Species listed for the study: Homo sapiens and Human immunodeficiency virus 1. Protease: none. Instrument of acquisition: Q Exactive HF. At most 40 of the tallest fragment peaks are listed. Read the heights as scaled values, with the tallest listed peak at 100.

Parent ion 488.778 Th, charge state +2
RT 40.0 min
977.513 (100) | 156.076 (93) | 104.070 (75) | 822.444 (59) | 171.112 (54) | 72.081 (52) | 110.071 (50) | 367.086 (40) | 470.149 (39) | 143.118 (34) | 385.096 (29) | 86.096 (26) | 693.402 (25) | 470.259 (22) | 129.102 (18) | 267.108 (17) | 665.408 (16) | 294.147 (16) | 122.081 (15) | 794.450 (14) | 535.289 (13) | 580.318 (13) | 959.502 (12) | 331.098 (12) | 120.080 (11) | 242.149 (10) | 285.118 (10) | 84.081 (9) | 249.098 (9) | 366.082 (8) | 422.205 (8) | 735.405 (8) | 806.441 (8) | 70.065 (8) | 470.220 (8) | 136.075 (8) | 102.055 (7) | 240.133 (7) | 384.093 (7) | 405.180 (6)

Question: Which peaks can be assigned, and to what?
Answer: {"294.147": "y2", "422.205": "y3", "535.289": "y4", "735.405": "y6", "806.441": "y7", "171.112": "b2", "242.149": "b3", "102.055": "y1-CH4SO", "405.180": "y3-NH3", "143.118": "a2", "72.081": "Imm-V", "84.081": "Imm-K-NH3", "86.096": "Imm-L/I"}

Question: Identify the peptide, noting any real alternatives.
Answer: VAASLIQKM(ox)
Probability: 99%
Other contenders: none

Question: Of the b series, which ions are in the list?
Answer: b2 and b3.

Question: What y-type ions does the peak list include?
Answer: y2, y3, y4, y6 and y7.

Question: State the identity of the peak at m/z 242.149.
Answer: m/z 242.149 is labelled b3, which refers to the first 3 residues (VAA), charge 1+.

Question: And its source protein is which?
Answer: Serine/threonine-protein kinase PLK1 (PLK1, P53350, Homo sapiens), residues 277 to 285.